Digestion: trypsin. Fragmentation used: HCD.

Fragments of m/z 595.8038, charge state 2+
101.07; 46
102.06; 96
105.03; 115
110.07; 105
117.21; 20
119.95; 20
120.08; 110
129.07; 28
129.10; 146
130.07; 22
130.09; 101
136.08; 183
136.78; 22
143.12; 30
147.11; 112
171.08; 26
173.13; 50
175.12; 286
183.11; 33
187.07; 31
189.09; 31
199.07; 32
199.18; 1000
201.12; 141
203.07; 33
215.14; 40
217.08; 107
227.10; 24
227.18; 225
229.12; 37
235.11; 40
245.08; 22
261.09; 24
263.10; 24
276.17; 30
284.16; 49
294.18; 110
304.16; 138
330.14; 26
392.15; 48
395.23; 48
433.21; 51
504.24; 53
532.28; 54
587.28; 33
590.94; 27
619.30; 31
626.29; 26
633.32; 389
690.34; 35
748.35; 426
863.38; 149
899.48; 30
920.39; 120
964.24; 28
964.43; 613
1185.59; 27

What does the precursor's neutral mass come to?
1189.593 Da. Working: subtract the proton mass 1.00728 from the m/z, then multiply by 2.

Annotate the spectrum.
immonium E at 102.06, internal-TV-CO at 173.13, y1 at 175.12, internal-TV-H2O at 183.11, internal-TD-CO at 189.09, internal-TD-H2O at 199.07, a2 at 199.18, internal-TV at 201.12, internal-IT at 215.14, internal-TD at 217.08, b2 at 227.18, internal-VE at 229.12, y2 at 304.16, y3 at 433.21, y4 at 532.28, y5 at 633.32, y6 at 748.35, y7 at 863.38, y8 at 964.43

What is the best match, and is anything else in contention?
LITDN(deam)TVEER (confidence 0.99)

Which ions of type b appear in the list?
b2.

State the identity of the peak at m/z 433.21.
The ion y3 accounts for m/z 433.21: the last 3 residues (EER), charge 1+.

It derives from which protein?
SWI/SNF-related matrix-associated actin-dependent regulator of chromatin subfamily A member 1 (SMARCA1, P28370), residues 610 to 619.

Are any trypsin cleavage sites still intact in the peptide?
None.